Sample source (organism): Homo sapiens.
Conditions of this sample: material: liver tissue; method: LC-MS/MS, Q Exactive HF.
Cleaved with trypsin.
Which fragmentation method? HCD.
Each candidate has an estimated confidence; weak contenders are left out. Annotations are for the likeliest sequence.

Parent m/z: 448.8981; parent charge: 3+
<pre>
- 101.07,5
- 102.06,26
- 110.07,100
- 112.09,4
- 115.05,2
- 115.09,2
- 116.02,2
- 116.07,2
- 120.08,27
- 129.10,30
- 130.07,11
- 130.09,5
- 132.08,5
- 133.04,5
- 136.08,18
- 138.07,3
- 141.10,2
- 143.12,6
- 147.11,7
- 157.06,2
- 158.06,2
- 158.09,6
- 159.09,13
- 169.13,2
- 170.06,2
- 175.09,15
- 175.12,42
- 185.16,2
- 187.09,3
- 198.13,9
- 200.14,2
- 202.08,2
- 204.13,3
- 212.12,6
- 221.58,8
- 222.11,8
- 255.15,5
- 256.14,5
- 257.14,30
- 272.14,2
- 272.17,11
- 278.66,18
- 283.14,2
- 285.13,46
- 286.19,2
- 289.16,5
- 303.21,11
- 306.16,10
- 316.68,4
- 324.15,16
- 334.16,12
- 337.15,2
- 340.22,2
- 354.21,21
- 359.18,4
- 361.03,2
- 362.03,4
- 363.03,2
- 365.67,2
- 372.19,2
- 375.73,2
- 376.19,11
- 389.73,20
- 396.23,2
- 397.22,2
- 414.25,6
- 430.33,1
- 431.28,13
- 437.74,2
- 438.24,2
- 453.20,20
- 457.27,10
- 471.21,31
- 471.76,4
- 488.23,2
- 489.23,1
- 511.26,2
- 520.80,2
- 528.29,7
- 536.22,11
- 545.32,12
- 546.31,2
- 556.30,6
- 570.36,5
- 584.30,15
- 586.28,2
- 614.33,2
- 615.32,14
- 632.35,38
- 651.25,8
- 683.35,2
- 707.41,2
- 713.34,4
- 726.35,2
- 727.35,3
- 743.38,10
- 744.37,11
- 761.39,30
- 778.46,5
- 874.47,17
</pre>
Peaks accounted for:
ion	m/z
y1+ +R	175.12
y2+ +K	303.21
y3+ +Q	431.28
y4+ +N	545.32
y5+ +S	632.35
y5++	316.68
y6+ +E	761.39
y7+ +I	874.47
y7++	437.74
b2+ +HF	285.13
b3+ +W	471.21
b4+ +I	584.30
b5+ +E	713.34
y1-NH3+	158.09
y2-NH3+	286.19
y3-NH3+	414.25
y4-NH3+	528.29
y5-H2O+	614.33
y5-NH3+	615.32
y6-H2O+	743.38
y6-NH3+	744.37
y6-H2O++	372.19
b3-H2O+	453.20
a2+	257.14
int. SN	202.08
int. FW-CO	306.16
int. FW	334.16
Q immonium	101.07
E immonium	102.06
H immonium	110.07
R-NH3 immonium	112.09
F immonium	120.08
W immonium	159.09
Proposed sequence: HFWIESNQKR (prob. 99%)
PTMs: none | Calculated mass: 1343.6735 Da | Precursor mass error: -0.7 ppm | Explained intensity: 61% | Bond coverage: 8 of 9 | Organism: Homo sapiens | Precursor neutral mass: 1343.672 Da